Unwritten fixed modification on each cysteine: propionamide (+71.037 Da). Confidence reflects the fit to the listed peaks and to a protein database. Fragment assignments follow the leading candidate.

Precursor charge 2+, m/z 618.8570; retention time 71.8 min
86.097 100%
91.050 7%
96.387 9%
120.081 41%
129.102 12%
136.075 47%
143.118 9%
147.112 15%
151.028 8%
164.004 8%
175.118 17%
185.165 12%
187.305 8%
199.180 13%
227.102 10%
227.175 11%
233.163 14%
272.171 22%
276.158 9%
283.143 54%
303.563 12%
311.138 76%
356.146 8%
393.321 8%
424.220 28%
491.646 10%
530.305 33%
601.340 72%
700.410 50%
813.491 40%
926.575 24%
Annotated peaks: 175.118 -> y1 | 530.305 -> y5 | 601.340 -> y6 | 700.410 -> y7 | 813.491 -> y8 | 926.575 -> y9 | 311.138 -> b2 | 424.220 -> b3 | 283.143 -> a2 | 199.180 -> int. LL-28 | 227.175 -> int. LL | 86.097 -> immonium L/I | 120.081 -> immonium F | 136.075 -> immonium Y
Best hit: YFLLVAGVAQR
Match confidence: confident
Modified residues: none | Error: -2.6 ppm | Matched intensity: 77% | Cleavages seen: 6 of 10 | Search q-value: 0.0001 | Protein match: long-chain-fatty-acid--CoA ligase (SLC27A2, F1MQP2) | Position in protein: 32-42 | Precursor neutral mass: 1235.699 Da | Order not fixed by the main ion series: Y1-F2, G7-Q10

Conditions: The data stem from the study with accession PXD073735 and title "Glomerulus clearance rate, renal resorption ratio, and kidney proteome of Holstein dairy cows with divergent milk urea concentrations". The biological material was derived from Bos taurus. Experimental condition: strain: German Holstein; material: kidney cortex and medulla; medium: total mixed ration, 15% crude protein. Digestion of the proteins employed trypsin. Measured on Q Exactive HF.